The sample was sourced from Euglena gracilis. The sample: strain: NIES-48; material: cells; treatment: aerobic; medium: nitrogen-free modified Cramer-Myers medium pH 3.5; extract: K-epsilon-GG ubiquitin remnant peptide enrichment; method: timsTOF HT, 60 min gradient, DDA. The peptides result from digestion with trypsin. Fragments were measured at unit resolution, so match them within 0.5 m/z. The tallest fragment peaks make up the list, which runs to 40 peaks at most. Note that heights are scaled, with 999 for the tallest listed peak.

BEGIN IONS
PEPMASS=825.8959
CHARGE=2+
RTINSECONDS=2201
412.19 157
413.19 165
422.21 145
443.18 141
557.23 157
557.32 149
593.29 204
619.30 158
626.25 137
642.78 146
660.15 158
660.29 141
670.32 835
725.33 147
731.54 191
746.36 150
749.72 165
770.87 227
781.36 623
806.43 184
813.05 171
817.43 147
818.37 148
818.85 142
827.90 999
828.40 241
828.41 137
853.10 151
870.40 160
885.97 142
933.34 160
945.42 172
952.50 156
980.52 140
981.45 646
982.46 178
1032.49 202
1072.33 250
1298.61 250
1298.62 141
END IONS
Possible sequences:
1) VEVDNIAEGVDFSEK, probability 90%
Modified residues: none
Chemical formula: C71H111N17O28
Theoretical neutral mass: 1649.7784 Da
Backbone bonds with an ion: 4 of 14
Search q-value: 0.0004
Order not shown by the fragments: V1-D4, A7-E8, G9-K15
What each peak is: 670.32 b6, 981.45 y9, 781.36 y7, 982.46 y9 isotope, 870.40 b8, 557.23 b5, 443.18 b4